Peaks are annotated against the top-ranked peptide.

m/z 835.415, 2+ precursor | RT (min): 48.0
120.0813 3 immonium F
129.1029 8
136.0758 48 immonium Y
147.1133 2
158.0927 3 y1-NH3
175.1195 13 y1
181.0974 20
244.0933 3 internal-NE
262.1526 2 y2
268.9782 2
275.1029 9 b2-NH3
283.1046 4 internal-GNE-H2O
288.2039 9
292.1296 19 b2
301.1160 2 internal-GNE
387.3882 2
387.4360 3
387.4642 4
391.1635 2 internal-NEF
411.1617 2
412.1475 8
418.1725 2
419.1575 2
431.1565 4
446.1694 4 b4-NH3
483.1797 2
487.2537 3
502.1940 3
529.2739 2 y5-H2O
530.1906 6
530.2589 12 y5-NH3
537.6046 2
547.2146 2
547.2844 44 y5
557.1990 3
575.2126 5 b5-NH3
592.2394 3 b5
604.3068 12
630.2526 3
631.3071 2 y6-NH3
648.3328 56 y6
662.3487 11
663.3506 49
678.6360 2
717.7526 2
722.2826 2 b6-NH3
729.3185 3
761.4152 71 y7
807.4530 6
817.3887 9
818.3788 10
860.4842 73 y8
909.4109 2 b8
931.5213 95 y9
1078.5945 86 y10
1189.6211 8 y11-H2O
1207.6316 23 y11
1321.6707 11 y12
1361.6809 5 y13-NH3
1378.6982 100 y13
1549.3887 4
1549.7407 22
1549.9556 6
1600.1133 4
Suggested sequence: YQGNEFAVITPSTSR 99%
PTMs: none | Calculated mass: 1668.8107 Da | Share of listed intensity explained: 75% | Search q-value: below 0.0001 | Neutral mass: 1668.815 Da

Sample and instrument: Recorded for this sample: organism: Treponema phagedenis; material: cell pellet. The protein sample was treated with trypsin for digestion. Recorded on Q Exactive.